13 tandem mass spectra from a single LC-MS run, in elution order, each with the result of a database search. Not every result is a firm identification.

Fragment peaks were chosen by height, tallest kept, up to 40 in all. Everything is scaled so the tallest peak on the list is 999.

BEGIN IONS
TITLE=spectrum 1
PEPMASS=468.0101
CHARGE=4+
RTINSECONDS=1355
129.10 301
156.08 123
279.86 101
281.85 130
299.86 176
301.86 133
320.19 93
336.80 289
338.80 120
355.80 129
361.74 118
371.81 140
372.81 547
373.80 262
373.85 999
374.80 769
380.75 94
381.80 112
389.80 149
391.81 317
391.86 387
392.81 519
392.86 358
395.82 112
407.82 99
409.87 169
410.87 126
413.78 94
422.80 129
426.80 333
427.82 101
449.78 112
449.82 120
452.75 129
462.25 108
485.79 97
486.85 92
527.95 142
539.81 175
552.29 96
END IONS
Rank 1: [-17.0265]-QKDKAIVAHNRHGNKAV, 0.40; else none of these, 0.60
Measured neutral mass: 1868.011 Da
Marked peaks:
  552.29 y10 2+

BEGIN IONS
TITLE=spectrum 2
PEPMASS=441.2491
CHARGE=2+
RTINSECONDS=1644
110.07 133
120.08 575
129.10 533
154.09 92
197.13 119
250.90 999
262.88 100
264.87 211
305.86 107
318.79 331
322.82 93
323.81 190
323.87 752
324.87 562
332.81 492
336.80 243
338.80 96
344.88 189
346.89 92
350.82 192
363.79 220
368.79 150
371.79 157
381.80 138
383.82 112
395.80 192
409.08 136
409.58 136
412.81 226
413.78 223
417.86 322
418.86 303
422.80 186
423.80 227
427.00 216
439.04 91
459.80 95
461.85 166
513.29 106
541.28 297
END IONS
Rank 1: unknown
Measured neutral mass: 880.484 Da

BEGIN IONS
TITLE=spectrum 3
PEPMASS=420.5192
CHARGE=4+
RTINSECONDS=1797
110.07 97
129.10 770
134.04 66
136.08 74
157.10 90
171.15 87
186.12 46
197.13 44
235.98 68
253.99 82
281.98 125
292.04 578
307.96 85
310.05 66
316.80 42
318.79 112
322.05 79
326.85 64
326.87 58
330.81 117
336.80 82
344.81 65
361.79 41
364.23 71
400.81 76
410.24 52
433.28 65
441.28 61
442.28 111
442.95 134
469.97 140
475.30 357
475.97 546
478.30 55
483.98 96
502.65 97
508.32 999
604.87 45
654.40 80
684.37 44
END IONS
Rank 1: unidentified
Measured neutral mass: 1678.048 Da

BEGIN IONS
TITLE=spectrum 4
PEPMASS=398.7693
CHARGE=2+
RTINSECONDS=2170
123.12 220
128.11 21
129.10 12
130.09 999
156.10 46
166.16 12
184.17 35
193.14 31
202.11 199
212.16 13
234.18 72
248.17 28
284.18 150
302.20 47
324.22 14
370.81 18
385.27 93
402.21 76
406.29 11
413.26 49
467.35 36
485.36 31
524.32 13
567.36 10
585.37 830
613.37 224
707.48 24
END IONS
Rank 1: no reliable match
Measured neutral mass: 795.524 Da

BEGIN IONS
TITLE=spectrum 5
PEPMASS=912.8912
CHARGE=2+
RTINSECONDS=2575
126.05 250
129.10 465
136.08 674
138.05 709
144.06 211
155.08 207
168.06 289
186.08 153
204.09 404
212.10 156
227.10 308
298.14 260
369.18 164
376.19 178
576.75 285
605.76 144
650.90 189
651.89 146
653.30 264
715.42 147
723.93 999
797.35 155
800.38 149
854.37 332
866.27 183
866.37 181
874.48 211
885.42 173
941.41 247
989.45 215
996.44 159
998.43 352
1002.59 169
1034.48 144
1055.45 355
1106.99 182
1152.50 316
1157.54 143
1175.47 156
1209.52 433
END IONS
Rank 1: unidentified
Measured neutral mass: 1823.768 Da

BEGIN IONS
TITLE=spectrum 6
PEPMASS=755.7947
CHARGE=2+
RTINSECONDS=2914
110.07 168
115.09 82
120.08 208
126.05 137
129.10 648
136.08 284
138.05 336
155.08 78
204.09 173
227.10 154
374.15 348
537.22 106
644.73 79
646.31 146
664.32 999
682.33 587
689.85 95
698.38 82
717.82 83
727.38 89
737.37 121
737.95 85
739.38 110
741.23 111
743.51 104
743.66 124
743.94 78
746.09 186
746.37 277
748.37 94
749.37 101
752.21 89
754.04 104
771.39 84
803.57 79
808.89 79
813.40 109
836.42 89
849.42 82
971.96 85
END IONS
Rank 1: unidentified
Measured neutral mass: 1509.575 Da

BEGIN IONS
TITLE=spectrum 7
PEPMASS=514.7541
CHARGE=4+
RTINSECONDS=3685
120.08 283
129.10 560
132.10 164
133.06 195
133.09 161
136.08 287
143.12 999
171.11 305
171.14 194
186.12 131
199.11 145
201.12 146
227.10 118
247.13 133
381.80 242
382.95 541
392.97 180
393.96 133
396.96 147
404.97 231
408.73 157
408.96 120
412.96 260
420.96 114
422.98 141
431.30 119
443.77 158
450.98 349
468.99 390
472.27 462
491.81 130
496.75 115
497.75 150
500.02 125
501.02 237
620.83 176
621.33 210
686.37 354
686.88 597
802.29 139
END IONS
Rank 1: none found
Measured neutral mass: 2054.987 Da

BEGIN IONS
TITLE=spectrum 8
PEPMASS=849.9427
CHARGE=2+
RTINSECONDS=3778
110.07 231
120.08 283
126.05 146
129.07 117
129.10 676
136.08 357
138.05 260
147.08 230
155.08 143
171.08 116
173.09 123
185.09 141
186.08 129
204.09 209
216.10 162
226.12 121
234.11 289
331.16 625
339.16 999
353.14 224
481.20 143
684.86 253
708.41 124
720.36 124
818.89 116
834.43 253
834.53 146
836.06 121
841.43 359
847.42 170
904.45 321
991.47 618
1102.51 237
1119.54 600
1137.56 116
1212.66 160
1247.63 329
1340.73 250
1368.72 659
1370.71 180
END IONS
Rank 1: not identified
Measured neutral mass: 1697.871 Da

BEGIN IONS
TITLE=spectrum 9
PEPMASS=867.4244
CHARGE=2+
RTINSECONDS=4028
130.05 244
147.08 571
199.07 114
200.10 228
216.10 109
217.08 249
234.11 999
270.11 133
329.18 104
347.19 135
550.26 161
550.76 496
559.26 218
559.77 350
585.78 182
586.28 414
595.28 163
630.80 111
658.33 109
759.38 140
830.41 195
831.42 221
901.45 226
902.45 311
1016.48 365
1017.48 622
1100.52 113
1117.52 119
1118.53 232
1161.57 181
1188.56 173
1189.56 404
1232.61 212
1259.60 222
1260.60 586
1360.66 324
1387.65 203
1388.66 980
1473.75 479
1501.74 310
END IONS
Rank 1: KEAAEGPFARGEEKNT, 0.80; else none of these, 0.20
Measured neutral mass: 1732.834 Da
Marked peaks:
  234.11 y2
  329.18 b3
  586.28 b6
  216.10 y2-H2O
  217.08 y2-NH3
  1188.56 y11-NH3
  1387.65 y13-H2O
  658.33 internal PFARGE

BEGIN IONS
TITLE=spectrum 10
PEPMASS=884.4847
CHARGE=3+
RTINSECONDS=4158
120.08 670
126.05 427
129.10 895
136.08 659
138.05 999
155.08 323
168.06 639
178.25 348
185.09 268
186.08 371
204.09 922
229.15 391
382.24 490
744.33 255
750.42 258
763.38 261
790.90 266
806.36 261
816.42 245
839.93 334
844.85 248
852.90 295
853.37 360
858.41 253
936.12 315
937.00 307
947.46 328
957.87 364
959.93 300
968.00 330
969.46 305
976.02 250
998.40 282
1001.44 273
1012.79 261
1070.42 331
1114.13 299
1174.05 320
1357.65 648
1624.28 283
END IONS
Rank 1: none found
Measured neutral mass: 2650.432 Da

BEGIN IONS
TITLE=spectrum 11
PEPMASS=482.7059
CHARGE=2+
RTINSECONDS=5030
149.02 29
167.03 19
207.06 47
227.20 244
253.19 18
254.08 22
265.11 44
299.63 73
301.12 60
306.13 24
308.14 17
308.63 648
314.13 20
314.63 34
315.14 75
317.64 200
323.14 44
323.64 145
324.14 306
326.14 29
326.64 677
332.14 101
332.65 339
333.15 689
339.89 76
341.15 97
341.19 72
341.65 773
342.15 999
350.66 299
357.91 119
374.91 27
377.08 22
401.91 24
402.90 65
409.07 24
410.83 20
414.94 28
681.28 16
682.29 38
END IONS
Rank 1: no peptide assigned
Measured neutral mass: 963.397 Da

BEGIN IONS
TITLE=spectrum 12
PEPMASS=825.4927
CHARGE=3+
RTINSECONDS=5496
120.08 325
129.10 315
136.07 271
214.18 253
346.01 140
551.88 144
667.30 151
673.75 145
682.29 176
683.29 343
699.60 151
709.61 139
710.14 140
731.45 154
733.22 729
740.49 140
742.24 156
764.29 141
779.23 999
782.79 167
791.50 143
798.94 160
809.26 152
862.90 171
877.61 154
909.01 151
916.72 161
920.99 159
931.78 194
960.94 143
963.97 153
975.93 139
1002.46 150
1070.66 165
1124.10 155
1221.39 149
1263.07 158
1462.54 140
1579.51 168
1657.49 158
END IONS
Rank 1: unassigned
Measured neutral mass: 2473.456 Da

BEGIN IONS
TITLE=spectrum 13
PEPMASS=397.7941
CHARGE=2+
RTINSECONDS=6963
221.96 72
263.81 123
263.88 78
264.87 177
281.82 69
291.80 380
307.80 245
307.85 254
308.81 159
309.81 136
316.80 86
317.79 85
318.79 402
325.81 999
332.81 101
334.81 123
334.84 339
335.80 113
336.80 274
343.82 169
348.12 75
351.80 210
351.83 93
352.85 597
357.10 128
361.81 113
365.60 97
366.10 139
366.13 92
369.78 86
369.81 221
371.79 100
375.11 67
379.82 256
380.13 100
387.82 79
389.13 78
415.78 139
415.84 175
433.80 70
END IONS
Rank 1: unidentified
Measured neutral mass: 793.574 Da

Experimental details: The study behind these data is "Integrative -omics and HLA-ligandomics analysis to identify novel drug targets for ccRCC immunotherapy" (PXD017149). The sample was prepared from Homo sapiens. Sample details: material: tumor tissue; clinical group: clear cell renal cell carcinoma; extract: HLA class II peptides (Tü39 and L243 immunoprecipitation). Undigested sample; no protease applied. MS2 spectra: HCD, acquired on LTQ Orbitrap.